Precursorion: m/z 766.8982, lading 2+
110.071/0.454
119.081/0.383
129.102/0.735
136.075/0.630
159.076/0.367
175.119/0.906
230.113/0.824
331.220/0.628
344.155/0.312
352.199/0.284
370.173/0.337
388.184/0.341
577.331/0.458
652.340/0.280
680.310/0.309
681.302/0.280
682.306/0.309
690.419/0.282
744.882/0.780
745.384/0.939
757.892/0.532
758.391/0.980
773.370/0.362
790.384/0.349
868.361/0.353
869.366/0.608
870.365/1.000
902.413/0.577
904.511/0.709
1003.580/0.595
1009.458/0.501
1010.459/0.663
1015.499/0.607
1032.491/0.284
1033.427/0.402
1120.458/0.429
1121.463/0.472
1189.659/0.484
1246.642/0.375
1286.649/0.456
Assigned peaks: 175.119 y1; 331.220 y2; 652.340 y11++; 230.113 b2; 388.184 b4; 773.370 y6-NH3; 902.413 y7-NH3; 1015.499 y8-NH3; 1286.649 y11-NH3; 370.173 b4-H2O; 757.892 precursor-H2O++
Suggested sequence: TQSALLEAMQERR
Conf.: highly likely
Chemical formula: C62H109N21O22S
Monoisotopic mass: 1531.7777 Da
Precursor error: +2.7 ppm
Bond coverage: 4 of 12
Observed mass: 1531.782 Da

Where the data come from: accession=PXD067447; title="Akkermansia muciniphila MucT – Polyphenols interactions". Sample: Akkermansia muciniphila ATCC BAA-835. The sample: strain: MucT (ATCC BAA-835); material: cells; medium: basal medium; treatment: vehicle control; time: 21 h. Proteins were subjected to digestion with trypsin. Acquisition details: instrument Orbitrap Exploris 480, fragmentation HCD.